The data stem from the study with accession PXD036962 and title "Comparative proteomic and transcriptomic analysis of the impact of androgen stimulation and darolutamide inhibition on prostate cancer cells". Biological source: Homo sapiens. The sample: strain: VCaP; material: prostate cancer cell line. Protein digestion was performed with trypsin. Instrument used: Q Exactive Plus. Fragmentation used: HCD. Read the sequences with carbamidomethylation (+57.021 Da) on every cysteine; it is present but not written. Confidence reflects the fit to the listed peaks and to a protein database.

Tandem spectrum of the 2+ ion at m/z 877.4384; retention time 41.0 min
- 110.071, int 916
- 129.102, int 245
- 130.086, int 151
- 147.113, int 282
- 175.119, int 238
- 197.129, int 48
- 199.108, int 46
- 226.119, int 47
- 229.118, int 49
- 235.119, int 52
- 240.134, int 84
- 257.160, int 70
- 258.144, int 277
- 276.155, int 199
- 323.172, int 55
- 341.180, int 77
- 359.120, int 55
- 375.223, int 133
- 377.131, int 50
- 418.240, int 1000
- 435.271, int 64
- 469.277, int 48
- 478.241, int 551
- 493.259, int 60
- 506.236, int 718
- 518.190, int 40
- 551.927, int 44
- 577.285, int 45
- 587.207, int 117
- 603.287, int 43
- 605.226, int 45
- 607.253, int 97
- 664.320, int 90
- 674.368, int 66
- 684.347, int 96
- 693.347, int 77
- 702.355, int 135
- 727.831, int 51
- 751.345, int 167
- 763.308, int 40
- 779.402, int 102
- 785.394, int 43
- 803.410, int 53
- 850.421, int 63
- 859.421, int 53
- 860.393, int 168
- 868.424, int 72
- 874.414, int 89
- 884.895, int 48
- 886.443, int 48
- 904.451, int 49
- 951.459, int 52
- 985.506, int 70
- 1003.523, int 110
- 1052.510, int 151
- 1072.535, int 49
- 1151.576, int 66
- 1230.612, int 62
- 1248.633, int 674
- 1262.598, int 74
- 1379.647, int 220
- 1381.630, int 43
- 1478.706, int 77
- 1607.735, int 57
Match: [-17.0265]-QGTVHPVTTVSSSDVEK
Confidence: 0.99
Lower-ranked matches: none
Modified residues: cyclisation to pyroglutamate on the N-terminus; Explained intensity: 69%; Bond coverage: 12 of 16; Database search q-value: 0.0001; Precursor neutral mass: 1752.862 Da
Peak identities: immonium H = 110.071, y1-H2O = 129.102, y1-NH3 = 130.086, y1 = 147.113, PV internal = 197.129, VE internal = 229.118, HP internal = 235.119, y2-H2O = 258.144, y2 = 276.155, y3 = 375.223, SSSD internal = 377.131, a5 = 478.241, b10-H2O^2 = 493.259, b5 = 506.236, y5 = 577.285, b6 = 603.287, y6 = 664.320, b7-H2O = 684.347, y13^2 = 693.347, b7 = 702.355, y7 = 751.345, b8-H2O = 785.394, b8 = 803.410, y8 = 850.421, parent-H2O^2 = 868.424, b9-H2O = 886.443, b9 = 904.451, y9 = 951.459, b10-H2O = 985.506, b10 = 1003.523, y10 = 1052.510, b11-H2O = 1072.535, y11 = 1151.576, y12-H2O = 1230.612, y12 = 1248.633, b14 = 1379.647, b15 = 1478.706, b16 = 1607.735